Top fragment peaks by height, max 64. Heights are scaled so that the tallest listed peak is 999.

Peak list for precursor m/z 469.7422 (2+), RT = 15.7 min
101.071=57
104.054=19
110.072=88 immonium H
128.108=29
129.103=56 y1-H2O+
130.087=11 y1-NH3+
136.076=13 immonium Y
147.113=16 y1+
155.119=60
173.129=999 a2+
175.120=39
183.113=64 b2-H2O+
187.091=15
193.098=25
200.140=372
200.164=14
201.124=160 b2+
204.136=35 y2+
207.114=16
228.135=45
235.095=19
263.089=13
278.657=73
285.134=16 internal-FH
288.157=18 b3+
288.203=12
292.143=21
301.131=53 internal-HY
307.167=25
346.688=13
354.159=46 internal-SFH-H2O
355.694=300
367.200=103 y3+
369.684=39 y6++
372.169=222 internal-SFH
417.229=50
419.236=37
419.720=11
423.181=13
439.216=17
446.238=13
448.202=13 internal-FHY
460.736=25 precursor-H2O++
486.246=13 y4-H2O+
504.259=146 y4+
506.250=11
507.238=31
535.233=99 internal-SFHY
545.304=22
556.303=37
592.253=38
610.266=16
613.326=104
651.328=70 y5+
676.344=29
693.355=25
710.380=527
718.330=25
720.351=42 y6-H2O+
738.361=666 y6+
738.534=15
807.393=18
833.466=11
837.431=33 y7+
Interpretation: TVSFHYGK
Posterior probability: 0.99
PTMs: none
Molecular formula: C44H63N11O12
Share of listed intensity explained: 58%
Bonds covered: 7 of 7
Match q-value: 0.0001
Protein: Superoxide dismutase (C3Y92_01980, A0A4P6HH44)
Precursor neutral mass: 937.470 Da
Another precursor seems to contribute: MMMVGNQK [z=2] - b2+ 263.089 | y4+ 446.238 | y5+ 545.304 | y6+ 676.344 | y7+ 807.393

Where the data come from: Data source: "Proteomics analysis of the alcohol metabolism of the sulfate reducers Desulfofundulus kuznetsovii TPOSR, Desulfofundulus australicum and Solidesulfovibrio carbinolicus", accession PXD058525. Sample conditions: material: cells; genotype: wild type; treatment: electron donor: methanol; dose: 20 mM; medium: sulfate basal medium with cobalt and vitamin B12; time: mid-exponential phase. The peptides come from proteins digested with trypsin. The fragmentation method was HCD, and the measurements were made on Orbitrap Exploris 480.